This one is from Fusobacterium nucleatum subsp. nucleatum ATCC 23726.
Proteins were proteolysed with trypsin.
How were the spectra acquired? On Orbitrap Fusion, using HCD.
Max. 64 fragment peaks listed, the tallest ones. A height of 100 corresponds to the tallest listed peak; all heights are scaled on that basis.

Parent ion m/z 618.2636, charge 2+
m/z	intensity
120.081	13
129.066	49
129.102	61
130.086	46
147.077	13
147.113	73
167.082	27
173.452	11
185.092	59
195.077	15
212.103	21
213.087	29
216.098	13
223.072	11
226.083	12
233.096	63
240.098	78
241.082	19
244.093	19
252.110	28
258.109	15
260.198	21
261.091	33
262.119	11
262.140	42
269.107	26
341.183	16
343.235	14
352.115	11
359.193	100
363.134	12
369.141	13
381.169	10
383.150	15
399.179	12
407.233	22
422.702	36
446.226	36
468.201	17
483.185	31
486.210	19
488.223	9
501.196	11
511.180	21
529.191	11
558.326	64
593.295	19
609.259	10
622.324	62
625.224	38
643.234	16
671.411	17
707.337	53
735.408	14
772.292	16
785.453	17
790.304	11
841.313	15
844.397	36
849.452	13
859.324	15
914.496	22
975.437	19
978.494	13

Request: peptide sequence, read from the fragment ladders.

The precursor ion at m/z 618.2636 carries charge 2+, so its neutral mass is 1234.513 Da.

y series (read from the C-terminus; start 19.018, water plus a proton):
y1 147.113: +128.095 = K
y2 262.140: +115.027 = D
y3 359.193: +97.053 = P
y4 446.226: +87.033 = S
y5 593.295: +147.069 = F
y6 707.337: +114.042 = N
y7 844.397: +137.060 = H
y8 975.437: +131.040 = M
Last y -> MH+ (whole peptide): 260.08 = a mass that would fit E + M

From the N-terminus, the b series, with one proton (1.007) as its origin:
b2 261.091: +260.084 = a mass that would fit E + M
b4 529.191: +268.100 = a mass that would fit H + M
b5 643.234: +114.043 = N
b6 790.304: +147.070 = F

What the steps support is <260.084>MHNFSPDK; they leave the rest open.

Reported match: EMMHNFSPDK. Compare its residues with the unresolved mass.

The gap of 260.084 is EM, calculated 260.083.
Its calculated mass is 1234.511 Da, and the precursor gives 1234.513.

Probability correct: 99%
Labelled peaks: imm(F) at 120.081, y1-H2O at 129.102, y1-NH3 at 130.086, y1 at 147.113, SP-H2O internal at 167.082, SP internal at 185.092, PD internal at 213.087, a2 at 233.096, HN internal at 252.110, b2 at 261.091, NF internal at 262.119, y2 at 262.140, MH internal at 269.107, y3-H2O at 341.183, y3 at 359.193, MHN internal at 383.150, HNF internal at 399.179, y7^2 at 422.702, y4 at 446.226, HNFS internal at 486.210, y8^2 at 488.223, a4 at 501.196, b4-H2O at 511.180, b4 at 529.191, y5 at 593.295, p-H2O^2 at 609.259, b5-H2O at 625.224, b5 at 643.234, y6 at 707.337, b6-H2O at 772.292, b6 at 790.304, y7 at 844.397, b7-H2O at 859.324, y8 at 975.437